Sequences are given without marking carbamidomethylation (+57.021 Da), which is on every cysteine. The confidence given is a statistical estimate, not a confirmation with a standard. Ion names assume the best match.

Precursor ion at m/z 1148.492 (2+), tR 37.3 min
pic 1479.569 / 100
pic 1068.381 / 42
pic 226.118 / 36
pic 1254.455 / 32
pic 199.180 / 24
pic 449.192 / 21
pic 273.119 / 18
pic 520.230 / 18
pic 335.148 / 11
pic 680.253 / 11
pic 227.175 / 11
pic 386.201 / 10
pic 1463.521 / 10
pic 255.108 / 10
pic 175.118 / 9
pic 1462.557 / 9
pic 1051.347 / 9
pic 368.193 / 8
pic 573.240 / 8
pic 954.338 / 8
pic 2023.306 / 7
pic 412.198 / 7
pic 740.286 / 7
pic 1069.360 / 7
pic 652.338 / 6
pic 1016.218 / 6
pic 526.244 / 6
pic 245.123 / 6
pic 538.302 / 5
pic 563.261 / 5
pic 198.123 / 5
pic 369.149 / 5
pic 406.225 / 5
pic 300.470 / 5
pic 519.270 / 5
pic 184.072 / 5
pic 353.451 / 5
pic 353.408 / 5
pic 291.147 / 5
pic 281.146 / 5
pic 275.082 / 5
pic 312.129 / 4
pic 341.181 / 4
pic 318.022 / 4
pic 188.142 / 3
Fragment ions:
175.118: y1+
335.148: y2+
449.192: y3+
520.230: y4+
680.253: y5+
954.338: y7+
1068.381: y8+
1254.455: y9+
1479.569: y11+
740.286: y11++
227.175: b2+
1051.347: y8-NH3+
538.302: b7-H2O+
652.338: b9-H2O+
199.180: a2+
198.123: int. PQ-CO
226.118: int. PQ
273.119: int. GSGA
275.082: int. NC
412.198: int. PQW
526.244: int. PQWN
Candidate peptides:
1. ILGSGAGGGFPQWNCNCANCR | confident
Modifications: only the fixed ones
Chemical formula: C94H142N32O30S3
Share of listed intensity explained: 73%
Bond coverage: 10 of 20
Residues the ladder does not order: G3-F10, P11-Q12, C15-N16

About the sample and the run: Experimental condition: organism: bioreactor microbial community (Methylocystis, Pseudoxanthomonas, Meiothermus); treatment: methane with selenate as electron acceptor. Digestion enzyme: trypsin. Acquired on Q Exactive Plus with HCD.